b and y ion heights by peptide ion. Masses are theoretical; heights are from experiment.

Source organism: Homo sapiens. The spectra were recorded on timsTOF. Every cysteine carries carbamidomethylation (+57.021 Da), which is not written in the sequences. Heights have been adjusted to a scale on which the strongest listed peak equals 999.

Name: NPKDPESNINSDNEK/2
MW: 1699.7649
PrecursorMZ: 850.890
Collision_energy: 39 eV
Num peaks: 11
340.198 515 b3
390.198 207 y3
455.225 707 b4
505.225 976 y4
592.257 715 y5
681.320 522 b6
819.384 577 y7
933.427 569 y8
1020.459 999 y9
1246.555 261 y11
1361.582 161 y12

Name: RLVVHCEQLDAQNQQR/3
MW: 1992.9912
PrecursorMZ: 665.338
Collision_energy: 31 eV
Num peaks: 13
383.213 958 b6++
511.764 886 b8++
545.279 999 y4
605.388 690 b5
673.338 494 y5
744.375 639 y6
782.388 783 b13++
859.402 741 y7
894.461 330 b7
919.452 319 y15++
972.486 330 y8
1022.520 741 b8
1229.587 463 y10

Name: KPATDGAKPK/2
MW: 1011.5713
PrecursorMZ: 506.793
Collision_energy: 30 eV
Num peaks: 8
244.166 999 y2
443.298 758 y4
570.288 466 b6
641.325 641 b7
716.394 225 y7
769.420 333 b8
787.431 633 y8
884.484 300 y9

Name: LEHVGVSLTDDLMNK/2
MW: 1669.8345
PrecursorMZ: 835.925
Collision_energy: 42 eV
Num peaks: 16
380.193 724 b3
392.196 489 y3
479.261 601 b4
505.280 816 y4
536.283 591 b5
620.307 601 y5
635.351 907 b6
722.383 877 b7
735.334 632 y6
835.467 326 b8
949.466 194 y8
1036.498 500 y9
1135.566 999 y10
1166.569 703 b11
1192.588 92 y11
1291.656 612 y12

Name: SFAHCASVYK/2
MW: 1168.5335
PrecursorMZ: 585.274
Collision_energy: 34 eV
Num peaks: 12
235.108 514 b2
443.204 666 b4
496.277 476 y4
567.314 704 y5
603.234 961 b5
674.271 209 b6
727.344 999 y6
761.304 86 b7
860.372 361 b8
864.403 580 y7
935.440 95 y8
1023.435 352 b9

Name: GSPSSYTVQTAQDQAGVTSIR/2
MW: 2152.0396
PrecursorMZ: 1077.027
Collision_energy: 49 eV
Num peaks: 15
375.235 823 y3
416.178 952 b5
579.241 881 b6
632.373 588 y6
680.289 435 b7
703.410 999 y7
779.357 740 b8
907.416 470 b9
946.495 435 y9
1074.554 223 y10
1079.500 294 b11
1207.559 717 b12
1246.639 364 y12
1374.697 752 y13
1574.813 329 y15

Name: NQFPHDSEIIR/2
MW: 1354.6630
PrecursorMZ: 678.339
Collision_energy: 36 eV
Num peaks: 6
390.177 999 b3
624.289 435 b5
826.348 257 b7
869.448 93 y7
966.500 378 y8
1181.559 214 b10

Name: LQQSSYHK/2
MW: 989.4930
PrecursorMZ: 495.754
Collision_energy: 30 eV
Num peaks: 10
284.172 112 y2
370.208 117 b3
447.235 146 y3
457.241 158 b4
534.267 175 y4
544.273 135 b5
621.299 291 y5
749.358 999 y6
844.395 56 b7
877.416 535 y7